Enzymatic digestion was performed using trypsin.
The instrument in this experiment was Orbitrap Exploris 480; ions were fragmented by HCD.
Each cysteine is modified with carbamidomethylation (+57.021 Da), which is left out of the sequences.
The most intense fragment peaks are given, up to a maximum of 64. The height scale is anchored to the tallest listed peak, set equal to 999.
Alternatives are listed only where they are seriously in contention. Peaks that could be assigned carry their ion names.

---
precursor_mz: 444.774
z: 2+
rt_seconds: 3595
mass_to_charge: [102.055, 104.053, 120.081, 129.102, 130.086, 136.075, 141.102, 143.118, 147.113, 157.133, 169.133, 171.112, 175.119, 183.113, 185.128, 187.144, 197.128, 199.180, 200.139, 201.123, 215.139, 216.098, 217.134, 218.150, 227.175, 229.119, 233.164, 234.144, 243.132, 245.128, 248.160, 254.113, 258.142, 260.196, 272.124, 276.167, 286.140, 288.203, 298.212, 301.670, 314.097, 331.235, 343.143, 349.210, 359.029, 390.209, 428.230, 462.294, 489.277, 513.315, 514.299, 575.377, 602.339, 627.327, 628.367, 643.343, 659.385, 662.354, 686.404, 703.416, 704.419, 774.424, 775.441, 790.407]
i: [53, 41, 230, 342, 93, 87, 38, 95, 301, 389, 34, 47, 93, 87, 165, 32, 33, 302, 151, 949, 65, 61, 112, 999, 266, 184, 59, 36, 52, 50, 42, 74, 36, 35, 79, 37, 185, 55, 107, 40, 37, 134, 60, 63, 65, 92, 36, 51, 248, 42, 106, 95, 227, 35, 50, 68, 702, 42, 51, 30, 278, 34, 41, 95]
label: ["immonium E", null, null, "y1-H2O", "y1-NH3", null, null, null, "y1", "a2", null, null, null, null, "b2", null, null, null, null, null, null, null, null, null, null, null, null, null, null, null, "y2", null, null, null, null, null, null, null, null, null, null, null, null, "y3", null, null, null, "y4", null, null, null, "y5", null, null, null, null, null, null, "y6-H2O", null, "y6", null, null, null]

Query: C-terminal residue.
K, that is, lysine.

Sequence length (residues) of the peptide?
8 amino acid residues.

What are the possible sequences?
ALELLTTK - 99%

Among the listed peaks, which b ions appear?
b2.

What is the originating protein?
Glutaminase (glsA, A0A6N2TGV9, Bacteroides intestinalis), residues 291 to 298.